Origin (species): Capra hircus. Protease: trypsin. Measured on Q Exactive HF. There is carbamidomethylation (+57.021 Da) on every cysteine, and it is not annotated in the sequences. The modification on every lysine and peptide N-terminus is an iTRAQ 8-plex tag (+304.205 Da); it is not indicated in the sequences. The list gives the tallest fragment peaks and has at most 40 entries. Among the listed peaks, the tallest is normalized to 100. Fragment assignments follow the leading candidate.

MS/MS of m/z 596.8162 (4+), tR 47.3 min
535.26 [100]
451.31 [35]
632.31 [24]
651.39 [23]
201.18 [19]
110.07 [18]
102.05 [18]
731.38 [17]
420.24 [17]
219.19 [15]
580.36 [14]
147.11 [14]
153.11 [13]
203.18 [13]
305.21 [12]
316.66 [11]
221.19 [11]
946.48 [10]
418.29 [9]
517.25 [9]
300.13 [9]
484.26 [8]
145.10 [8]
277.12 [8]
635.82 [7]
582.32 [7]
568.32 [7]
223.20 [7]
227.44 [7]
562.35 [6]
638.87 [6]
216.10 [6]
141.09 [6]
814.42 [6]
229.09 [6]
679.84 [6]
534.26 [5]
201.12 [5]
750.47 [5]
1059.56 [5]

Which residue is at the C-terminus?
Residue: lysine (K).

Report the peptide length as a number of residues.
The peptide has 16 residues.

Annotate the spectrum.
451.31: y1, 580.36: y2, 651.39: y3, 750.47: y4, 420.24: b1, 535.26: b2, 632.31: b3, 731.38: b4, 946.48: b6, 1059.56: b7, 562.35: y2-H2O, 517.25: b2-H2O, 814.42: b5-H2O, 216.10: internal TN, 229.09: internal NN, 277.12: internal FE, 300.13: internal NNA, 102.05: immonium E, 305.21: intact tag

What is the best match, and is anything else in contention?
DDPVTNLNNAFEVAEK, probability 99%

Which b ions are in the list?
b1, b2, b3, b4, b6 and b7.